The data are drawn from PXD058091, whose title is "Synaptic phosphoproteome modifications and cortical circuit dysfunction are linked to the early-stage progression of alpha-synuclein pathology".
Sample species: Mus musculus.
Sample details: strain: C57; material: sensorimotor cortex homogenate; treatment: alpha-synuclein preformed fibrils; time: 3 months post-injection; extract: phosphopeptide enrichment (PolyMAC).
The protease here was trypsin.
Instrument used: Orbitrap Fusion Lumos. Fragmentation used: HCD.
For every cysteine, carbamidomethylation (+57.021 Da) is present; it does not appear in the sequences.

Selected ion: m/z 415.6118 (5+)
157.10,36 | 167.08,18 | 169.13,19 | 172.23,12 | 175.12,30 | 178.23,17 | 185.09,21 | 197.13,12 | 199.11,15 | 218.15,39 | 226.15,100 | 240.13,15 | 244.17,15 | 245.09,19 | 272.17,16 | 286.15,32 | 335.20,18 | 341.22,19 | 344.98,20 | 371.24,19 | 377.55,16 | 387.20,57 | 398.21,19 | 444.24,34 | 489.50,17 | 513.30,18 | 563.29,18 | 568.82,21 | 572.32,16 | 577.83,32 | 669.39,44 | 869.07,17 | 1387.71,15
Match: SPM[Oxidation]PKS[Phospho]PVEEVKPKPEAK
How sure: toss-up
Close rivals: S[Phospho]PM[Oxidation]PKSPVEEVKPKPEAK (long shot)
The peaks do not settle the modification site.
Source protein: Neurofilament medium polypeptide (Nefm, P08553)
Organism: Mus musculus
Measured neutral mass: 2073.023 Da
Identified fragments, taking the likeliest candidate:
218.15,y2
444.24,y4
669.39,y6
335.20,y6^2
577.83,y10^2
185.09,b2
568.82,y10-H2O^2
167.08,b2-H2O
157.10,a2